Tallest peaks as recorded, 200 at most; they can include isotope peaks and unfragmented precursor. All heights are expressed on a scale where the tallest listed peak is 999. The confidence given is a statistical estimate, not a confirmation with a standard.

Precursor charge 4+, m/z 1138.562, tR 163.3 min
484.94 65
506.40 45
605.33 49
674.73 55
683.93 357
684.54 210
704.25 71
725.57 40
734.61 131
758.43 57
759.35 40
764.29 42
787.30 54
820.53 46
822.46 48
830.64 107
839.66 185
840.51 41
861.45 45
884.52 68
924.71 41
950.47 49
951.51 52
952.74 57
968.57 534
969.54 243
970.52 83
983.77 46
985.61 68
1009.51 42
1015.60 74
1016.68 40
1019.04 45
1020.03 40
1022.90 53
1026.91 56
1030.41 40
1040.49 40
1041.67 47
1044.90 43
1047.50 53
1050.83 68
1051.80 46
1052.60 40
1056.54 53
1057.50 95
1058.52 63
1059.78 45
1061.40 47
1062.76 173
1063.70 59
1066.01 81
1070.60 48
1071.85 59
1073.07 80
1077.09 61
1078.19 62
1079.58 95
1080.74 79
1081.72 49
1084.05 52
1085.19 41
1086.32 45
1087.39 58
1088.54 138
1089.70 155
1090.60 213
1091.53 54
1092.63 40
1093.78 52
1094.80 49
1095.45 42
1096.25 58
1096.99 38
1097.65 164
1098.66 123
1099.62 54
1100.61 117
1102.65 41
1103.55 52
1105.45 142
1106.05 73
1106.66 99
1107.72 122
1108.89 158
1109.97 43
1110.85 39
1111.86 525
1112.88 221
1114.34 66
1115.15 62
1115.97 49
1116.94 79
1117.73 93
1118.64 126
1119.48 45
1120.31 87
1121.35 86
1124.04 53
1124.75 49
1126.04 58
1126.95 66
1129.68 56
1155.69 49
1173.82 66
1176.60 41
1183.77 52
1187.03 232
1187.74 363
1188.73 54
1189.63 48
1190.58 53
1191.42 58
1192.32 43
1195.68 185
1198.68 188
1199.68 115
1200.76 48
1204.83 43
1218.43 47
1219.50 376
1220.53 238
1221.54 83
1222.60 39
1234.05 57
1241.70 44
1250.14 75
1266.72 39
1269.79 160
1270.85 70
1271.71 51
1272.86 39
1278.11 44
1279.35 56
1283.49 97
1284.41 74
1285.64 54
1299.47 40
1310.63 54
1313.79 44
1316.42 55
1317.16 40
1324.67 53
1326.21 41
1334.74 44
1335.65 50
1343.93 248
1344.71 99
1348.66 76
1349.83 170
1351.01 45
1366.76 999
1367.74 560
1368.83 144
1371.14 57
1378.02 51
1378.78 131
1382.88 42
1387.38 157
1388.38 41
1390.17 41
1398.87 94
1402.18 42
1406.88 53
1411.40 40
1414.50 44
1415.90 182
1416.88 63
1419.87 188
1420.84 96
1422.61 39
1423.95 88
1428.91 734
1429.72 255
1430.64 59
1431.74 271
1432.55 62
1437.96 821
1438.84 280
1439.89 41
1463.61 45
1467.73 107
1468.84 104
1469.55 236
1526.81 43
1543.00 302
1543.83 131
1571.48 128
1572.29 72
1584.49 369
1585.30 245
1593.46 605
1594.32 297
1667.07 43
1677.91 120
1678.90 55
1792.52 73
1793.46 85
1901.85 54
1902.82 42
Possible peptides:
  C[Pyro-carbamidomethyl]FGEQVTYHNPPLLFDLSRDPSESTPLTPATEPLHDFVIK (35%)
  none of these (65%)
Ion assignments: 506.40 y4; 605.33 b5; 683.93 y12 2+; 704.25 b6; 734.61 y13 2+; 758.43 y6; 839.66 y15 2+; 968.57 y8; 969.54 y8 13C; 1062.76 b28 3+; 1079.58 y9-H2O or y29 3+; 1097.65 y9; 1098.66 y9 13C; 1105.45 b9; 1111.86 y30 3+; 1187.03 b20 2+; 1195.68 y32 3+ or b32 3+; 1198.68 y10; 1199.68 y10 13C; 1219.50 b10; 1220.53 b10 13C; 1269.79 y11; 1270.85 y11 13C; 1283.49 y34 3+; 1343.93 b23 2+; 1366.76 y12; 1367.74 y12 13C; 1387.38 b24 2+; 1428.91 b25-H2O 2+; 1437.96 b25 2+; 1467.73 y13; 1468.84 y13 13C; 1526.81 b13; 1543.00 b27 2+; 1584.49 b28-H2O 2+; 1593.46 b28 2+; 1677.91 y15; 1678.90 y15 13C; 1901.85 b16; 1902.82 b16 13C

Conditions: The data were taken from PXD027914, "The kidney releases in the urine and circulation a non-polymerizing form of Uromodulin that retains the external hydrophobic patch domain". The biological material was derived from Homo sapiens. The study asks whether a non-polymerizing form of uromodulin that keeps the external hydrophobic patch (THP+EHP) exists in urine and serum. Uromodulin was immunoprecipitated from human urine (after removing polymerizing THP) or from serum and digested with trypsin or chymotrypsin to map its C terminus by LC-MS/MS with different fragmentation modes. Sample details: method: Orbitrap Fusion Lumos, trypsin digest, CID. Proteins were subjected to digestion with trypsin. How were the ions fragmented? By CID. Low-resolution MS/MS; allow 0.5 m/z on fragment masses.